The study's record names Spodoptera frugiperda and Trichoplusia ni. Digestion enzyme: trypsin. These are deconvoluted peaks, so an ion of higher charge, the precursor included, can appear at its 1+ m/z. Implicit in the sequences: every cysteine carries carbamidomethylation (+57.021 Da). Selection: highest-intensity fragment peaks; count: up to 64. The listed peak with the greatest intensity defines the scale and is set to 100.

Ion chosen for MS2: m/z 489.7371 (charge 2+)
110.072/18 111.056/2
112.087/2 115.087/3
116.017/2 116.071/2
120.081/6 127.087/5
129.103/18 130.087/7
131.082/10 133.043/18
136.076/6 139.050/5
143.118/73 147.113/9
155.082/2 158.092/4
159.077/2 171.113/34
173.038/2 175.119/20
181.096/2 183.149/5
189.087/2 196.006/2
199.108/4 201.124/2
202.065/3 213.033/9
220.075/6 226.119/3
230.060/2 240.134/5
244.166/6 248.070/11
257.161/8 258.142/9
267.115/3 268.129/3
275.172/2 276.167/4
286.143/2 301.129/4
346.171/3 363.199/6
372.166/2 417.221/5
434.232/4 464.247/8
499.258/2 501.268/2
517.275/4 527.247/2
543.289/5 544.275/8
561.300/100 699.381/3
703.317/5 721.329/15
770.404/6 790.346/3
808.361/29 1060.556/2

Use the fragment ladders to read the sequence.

The precursor has m/z 489.7371 and charge 2+, which gives a neutral mass of 977.460 Da.

Reading from the C-terminal end, the y series starts at water plus a proton (19.018):
y1 175.119: +156.101 = R
y2 276.167: +101.048 = T
y3 363.199: +87.032 = S
y4 464.247: +101.048 = T
y5 561.300: +97.053 = P
y6 721.329: +160.029 = C(+57.02)
y7 808.361: +87.032 = S
MH+ exceeds the last y ion by 170.11, corresponding to a gap that may be A + V, or G + L/I (this step gives no order)

b ions read from the N-terminal end; the starting point is a proton (1.007):
b2 171.113: +170.106 = a gap that may be A + V, or G + L/I (this step gives no order)
b3 258.142: +87.029 = S

Partial sequence: {170.106}SCPTSTR.

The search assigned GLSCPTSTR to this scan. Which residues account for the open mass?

170.106 Da is GL, whose residues add up to 170.106.
The whole peptide comes to 977.460 Da, against 977.460 measured.

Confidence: 99%
Fragment ions:
m/z 112.087: immonium R-NH3
m/z 133.043: immonium C(cam)
m/z 143.118: a2
m/z 158.092: y1-NH3
m/z 171.113: b2
m/z 175.119: y1
m/z 181.096: internal PT-H2O
m/z 189.087: internal TS
m/z 199.108: internal PT
m/z 201.124: internal LS
m/z 220.075: internal SC-CO
m/z 230.060: internal SC-H2O
m/z 240.134: b3-H2O
m/z 248.070: internal SC
m/z 258.142: b3
m/z 276.167: y2
m/z 346.171: y3-NH3
m/z 363.199: y3
m/z 464.247: y4
m/z 543.289: y5-H2O
m/z 544.275: y5-NH3
m/z 561.300: y5
m/z 721.329: y6
m/z 790.346: y7-H2O
m/z 808.361: y7